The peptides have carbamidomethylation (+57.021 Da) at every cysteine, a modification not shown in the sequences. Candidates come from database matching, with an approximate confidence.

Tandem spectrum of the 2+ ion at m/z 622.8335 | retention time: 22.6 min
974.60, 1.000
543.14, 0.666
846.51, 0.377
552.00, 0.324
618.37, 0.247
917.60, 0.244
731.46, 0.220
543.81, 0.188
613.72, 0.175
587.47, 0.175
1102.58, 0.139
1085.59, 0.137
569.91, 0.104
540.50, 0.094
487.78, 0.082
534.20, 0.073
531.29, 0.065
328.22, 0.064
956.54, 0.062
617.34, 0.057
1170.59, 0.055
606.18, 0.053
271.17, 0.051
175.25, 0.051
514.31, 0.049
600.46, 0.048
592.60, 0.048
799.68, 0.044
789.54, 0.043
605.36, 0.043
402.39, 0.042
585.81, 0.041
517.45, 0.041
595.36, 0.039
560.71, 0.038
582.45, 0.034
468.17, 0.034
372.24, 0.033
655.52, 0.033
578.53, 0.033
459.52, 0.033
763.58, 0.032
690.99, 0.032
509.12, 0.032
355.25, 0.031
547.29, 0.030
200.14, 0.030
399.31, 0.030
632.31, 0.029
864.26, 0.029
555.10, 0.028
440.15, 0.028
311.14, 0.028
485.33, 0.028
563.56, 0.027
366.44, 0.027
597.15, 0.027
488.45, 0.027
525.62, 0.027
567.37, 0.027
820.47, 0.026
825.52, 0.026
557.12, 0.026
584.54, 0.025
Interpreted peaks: 175.25 y1, 402.39 y3, 531.29 y4, 618.37 y5, 731.46 y6, 846.51 y7, 917.60 y8, 974.60 y9, 487.78 y9 2+, 1102.58 y10, 552.00 y10 2+, 587.47 y11 2+, 271.17 b3, 328.22 b4, 399.31 b5, 600.46 y5-H2O, 956.54 y9-H2O, 1085.59 y10-NH3, 311.14 b4-NH3, 613.72 precursor-H2O 2+
Top candidate: AAQGADLSEVKR (prob. 99%)
Mods: none | Formula: C51H89N17O19 | Precursor mass error: +0.3 ppm | Cleavages seen: 10 of 11 | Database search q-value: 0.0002 | Order taken from the database: V10-K11

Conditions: Conditions of this sample: run type: fraction series; organism: Candidatus Nanohaloarchaeum antarcticus with Halorubrum lacusprofundi (enrichment co-culture); material: cells (whole cell protein extract); extract: SDS-PAGE gel slice, in-gel trypsin digest; fraction: gel slice 95-175 kDa. The proteins underwent trypsin digestion. The mass spectrometer used for acquisition was Orbitrap Fusion Lumos. Expect fragment mass errors of up to 0.5 m/z.